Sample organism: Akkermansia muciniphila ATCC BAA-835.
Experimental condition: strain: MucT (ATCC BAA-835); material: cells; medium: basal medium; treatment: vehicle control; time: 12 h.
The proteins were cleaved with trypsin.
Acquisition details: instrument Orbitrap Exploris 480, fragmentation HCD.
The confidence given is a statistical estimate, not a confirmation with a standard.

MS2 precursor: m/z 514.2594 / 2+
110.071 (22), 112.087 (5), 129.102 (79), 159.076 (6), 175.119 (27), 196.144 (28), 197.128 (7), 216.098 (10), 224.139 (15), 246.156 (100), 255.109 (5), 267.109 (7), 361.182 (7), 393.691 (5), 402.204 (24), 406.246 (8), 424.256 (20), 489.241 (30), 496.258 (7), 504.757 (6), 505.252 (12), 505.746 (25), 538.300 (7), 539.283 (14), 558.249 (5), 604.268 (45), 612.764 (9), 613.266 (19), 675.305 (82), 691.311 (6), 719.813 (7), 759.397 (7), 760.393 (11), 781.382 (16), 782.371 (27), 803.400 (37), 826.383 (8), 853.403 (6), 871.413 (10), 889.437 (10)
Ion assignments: 175.12 (y1+) | 246.16 (y2+) | 361.18 (y3+) | 489.24 (y4+) | 604.27 (y5+) | 675.31 (y6+) | 803.40 (y7+) | 402.20 (y7++) | 424.26 (b4+) | 539.28 (b5+) | 782.37 (b7+) | 853.40 (b8+) | 393.69 (y7-NH3++) | 406.25 (b4-H2O+) | 197.13 (a2+) | 505.25 (precursor-H2O++) | 505.75 (precursor-NH3++) | 112.09 (imm. R-NH3)
Candidates, best first:
* (pyro)-QLKADQDAR 90%
Theoretical neutral mass: 1026.5094 Da; Precursor mass error: -5.0 ppm; Bonds covered: 7 of 8; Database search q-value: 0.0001